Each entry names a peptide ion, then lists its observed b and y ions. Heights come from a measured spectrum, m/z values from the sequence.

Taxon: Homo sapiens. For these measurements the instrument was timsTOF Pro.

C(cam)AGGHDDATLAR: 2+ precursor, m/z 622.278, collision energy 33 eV
232.075=282 b2
246.156=391 y2
289.096=420 b3
346.118=286 b4
359.240=423 y3
460.288=438 y4
483.177=217 b5
531.325=572 y5
598.204=264 b6
646.352=999 y6
713.231=250 b7
761.379=818 y7
784.268=257 b8
885.316=228 b9
898.438=322 y8
955.459=257 y9
998.400=214 b10
1012.481=782 y10
1069.437=94 b11
1083.518=80 y11

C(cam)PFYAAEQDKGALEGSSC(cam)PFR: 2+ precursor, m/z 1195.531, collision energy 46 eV
568.222=745 b4
666.303=694 y5
810.356=999 y7
839.339=728 b7
1180.542=796 y11
1308.636=745 y12
1451.662=694 b13

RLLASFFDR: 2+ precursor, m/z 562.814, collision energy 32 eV
270.192=455 b2
383.277=179 b3
437.214=439 y3
454.314=528 b4
541.346=999 b5
584.283=195 y4
671.315=382 y5
688.414=755 b6
742.352=682 y6
835.482=325 b7
855.436=828 y7
950.509=894 b8
968.520=252 y8

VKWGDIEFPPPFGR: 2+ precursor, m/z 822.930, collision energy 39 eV
414.250=492 b3
471.271=211 b4
476.262=476 y4
573.314=289 y5
586.298=109 b5
670.367=203 y6
817.436=999 y7
828.425=78 b7
946.478=476 y8
975.493=367 b8
1059.562=398 y9
1231.611=94 y11
1417.690=86 y12

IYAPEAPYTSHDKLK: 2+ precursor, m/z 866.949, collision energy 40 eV
277.155=607 b2
348.192=923 b3
445.245=569 b4
503.319=619 y4
640.378=392 y5
645.324=809 b6
727.410=392 y6
1088.573=986 y9
1385.706=999 y12

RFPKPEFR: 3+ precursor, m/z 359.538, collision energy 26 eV
304.177=477 b2
322.187=999 y2
451.230=822 y3
529.325=407 b4
548.283=672 y4

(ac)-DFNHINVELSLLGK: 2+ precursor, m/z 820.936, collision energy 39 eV
317.218=861 y3
419.156=935 b3
430.302=712 y4
517.334=839 y5
556.215=872 b4
630.419=584 y6
669.299=999 b5
759.461=574 y7
783.342=478 b6
858.529=617 y8
882.410=478 b7
972.572=595 y9
1011.453=574 b8
1085.656=648 y10
1124.537=361 b9
1211.569=383 b10

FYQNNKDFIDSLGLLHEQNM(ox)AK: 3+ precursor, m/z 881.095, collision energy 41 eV
311.139=358 b2
437.198=558 y7²⁺
439.198=386 b3
479.228=282 y4
493.740=413 y8²⁺
529.241=76 b8²⁺
550.282=310 y9²⁺
553.241=393 b4
578.793=289 y10²⁺
607.287=489 y5
643.296=655 b10²⁺
667.283=310 b5
678.851=710 y12²⁺
686.812=372 b11²⁺
736.329=744 y6
743.354=434 b12²⁺
771.865=517 b13²⁺
792.906=276 y14²⁺
795.378=551 b6
828.407=400 b14²⁺
866.440=379 y15²⁺
873.388=999 y7
910.405=296 b7
923.954=365 y16²⁺
953.478=462 b16²⁺
986.472=400 y8
1045.023=255 y18²⁺
1057.474=193 b8
1102.044=303 y19²⁺
1139.050=717 b19²⁺
1156.578=69 y10
1170.558=76 b9
1212.568=344 b20²⁺
1248.087=158 b21²⁺
1356.694=76 y12
1372.617=200 b11
1542.722=310 b13

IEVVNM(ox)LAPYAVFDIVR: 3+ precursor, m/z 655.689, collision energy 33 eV
342.202=432 b3
387.271=680 y3
441.271=262 b4
502.298=177 y4
540.298=999 y9²⁺
555.314=645 b5
649.367=369 y5
702.349=390 b6
748.435=772 y6
815.433=213 b7
819.472=446 y7
886.470=531 b8
982.536=241 y8
983.523=248 b9
1079.588=71 y9
1146.586=184 b10
1150.625=446 y10
1263.710=142 y11

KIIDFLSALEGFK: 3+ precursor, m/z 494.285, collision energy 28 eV
242.186=412 b2
294.181=285 y2
351.203=999 y3
355.270=343 b3
365.729=325 b6²⁺
470.297=529 b4
480.245=773 y4
593.329=627 y5
594.337=534 b11²⁺
617.366=674 b5
664.366=441 y6
730.450=360 b6
751.398=563 y7
817.482=430 b7
864.483=128 y8
888.519=174 b8
1011.551=145 y9

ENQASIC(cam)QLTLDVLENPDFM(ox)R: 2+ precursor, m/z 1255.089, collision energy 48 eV
322.154=410 y2
372.151=526 b3
443.188=678 b4
469.223=277 y3
530.221=473 b5
643.305=553 b6
681.302=999 y5
795.345=500 y6
803.335=321 b7
924.388=196 y7
931.394=205 b8
1037.472=464 y8
1044.478=196 b9
1136.541=410 y9
1145.526=107 b10
1251.567=214 y10
1258.610=312 b11
1364.651=232 y11
1472.705=678 b13